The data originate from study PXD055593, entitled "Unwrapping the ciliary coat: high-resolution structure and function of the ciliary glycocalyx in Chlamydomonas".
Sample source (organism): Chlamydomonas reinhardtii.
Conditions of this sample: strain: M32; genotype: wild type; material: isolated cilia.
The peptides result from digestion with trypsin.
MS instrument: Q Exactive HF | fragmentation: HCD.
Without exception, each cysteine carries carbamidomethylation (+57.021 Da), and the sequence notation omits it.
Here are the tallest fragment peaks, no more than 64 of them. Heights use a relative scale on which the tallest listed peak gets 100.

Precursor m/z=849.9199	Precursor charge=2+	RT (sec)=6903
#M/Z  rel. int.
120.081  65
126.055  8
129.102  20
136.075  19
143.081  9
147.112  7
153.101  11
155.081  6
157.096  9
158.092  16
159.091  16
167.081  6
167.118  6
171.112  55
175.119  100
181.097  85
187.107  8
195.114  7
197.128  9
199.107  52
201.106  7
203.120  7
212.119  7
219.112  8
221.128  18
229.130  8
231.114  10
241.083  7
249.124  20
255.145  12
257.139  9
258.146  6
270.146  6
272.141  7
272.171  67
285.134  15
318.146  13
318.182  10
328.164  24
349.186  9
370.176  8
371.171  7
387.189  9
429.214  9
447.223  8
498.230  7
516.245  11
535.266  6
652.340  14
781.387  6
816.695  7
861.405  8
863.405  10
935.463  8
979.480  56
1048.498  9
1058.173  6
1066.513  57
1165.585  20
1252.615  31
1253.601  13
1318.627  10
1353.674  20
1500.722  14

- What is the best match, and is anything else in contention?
  PTFTSVSPTEFTSAAR
Posterior probability: 0.99

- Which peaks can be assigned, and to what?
  120.08 [immonium F]; 143.08 [internal AA]; 158.09 [y1-17]; 171.11 [a2]; 175.12 [y1]; 181.10 [b2-18]; 187.11 [internal SV]; 199.11 [b2]; 221.13 [internal TF-28]; 229.13 [y2-17]; 231.11 [internal TF-18]; 249.12 [internal TF]; 318.18 [a3]; 328.16 [b3-18]; 429.21 [b4-18]; 447.22 [b4]; 516.25 [b5-18]; 652.34 [y6]; 781.39 [y7]; 979.48 [y9]; 1048.50 [y10-18]; 1066.51 [y10]; 1165.59 [y11]; 1252.62 [y12]; 1353.67 [y13]; 1500.72 [y14]

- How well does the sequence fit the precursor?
  A theoretical m/z of 849.9203 puts the error at -0.5 ppm.